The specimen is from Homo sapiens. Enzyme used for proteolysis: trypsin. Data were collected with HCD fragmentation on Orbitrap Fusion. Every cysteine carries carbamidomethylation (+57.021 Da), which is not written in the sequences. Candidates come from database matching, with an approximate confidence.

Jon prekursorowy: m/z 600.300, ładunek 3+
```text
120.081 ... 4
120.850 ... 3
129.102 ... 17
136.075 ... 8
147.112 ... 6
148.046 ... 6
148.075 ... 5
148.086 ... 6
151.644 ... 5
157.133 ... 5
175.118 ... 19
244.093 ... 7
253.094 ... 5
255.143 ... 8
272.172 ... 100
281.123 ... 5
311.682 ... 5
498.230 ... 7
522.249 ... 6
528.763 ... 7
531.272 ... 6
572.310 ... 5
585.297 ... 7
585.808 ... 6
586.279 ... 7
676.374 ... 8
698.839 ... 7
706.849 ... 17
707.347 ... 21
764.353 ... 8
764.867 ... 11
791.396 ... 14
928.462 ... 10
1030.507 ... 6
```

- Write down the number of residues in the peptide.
  15 residues in total.

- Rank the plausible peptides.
  DPERPPVHDQLQDPR
Estimated probability: 99%
Competing matches: nothing close

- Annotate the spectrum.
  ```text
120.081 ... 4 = ?
120.850 ... 3 = ?
129.102 ... 17 = ?
136.075 ... 8 = ?
147.112 ... 6 = ?
148.046 ... 6 = ?
148.075 ... 5 = ?
148.086 ... 6 = ?
151.644 ... 5 = ?
157.133 ... 5 = ?
175.118 ... 19 = y1+
244.093 ... 7 = internal-DQ
253.094 ... 5 = internal-HD
255.143 ... 8 = y2-NH3+
272.172 ... 100 = y2+
281.123 ... 5 = ?
311.682 ... 5 = ?
498.230 ... 7 = b4+
522.249 ... 6 = b9++
528.763 ... 7 = ?
531.272 ... 6 = ?
572.310 ... 5 = ?
585.297 ... 7 = ?
585.808 ... 6 = ?
586.279 ... 7 = b10++
676.374 ... 8 = internal-PERPPV
698.839 ... 7 = ?
706.849 ... 17 = b12++
707.347 ... 21 = b12++ isotope
764.353 ... 8 = b13++
764.867 ... 11 = ?
791.396 ... 14 = b7+
928.462 ... 10 = b8+
1030.507 ... 6 = ?
```

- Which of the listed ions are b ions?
  b4, b7, b8, b9, b10, b12 and b13.

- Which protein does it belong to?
  Probable helicase senataxin (SETX, Q7Z333), residues 2526 to 2540.